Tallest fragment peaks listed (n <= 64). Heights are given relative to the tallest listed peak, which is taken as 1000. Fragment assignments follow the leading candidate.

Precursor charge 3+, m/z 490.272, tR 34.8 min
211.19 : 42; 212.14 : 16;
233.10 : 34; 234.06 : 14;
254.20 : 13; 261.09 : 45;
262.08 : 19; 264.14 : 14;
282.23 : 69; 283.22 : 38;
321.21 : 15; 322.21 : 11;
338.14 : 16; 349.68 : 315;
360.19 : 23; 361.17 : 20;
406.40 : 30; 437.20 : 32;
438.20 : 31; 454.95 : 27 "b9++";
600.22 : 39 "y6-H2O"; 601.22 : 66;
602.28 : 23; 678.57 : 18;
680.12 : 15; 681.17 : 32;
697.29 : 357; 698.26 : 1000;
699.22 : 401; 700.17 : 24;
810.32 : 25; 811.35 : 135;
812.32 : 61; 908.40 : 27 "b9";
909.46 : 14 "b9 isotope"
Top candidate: LGLSTEHIGTAELK (60%)

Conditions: Source species: Bacillus subtilis subsp. subtilis NCIB 3610 = ATCC 6051 = DSM 10. Experimental condition: strain: NCIB 3610; material: pellicle biofilm cells; time: 32 h. Peptides were generated by digestion with trypsin. Fragmentation by HCD. The fragment scans are low resolution (about ±0.5 m/z).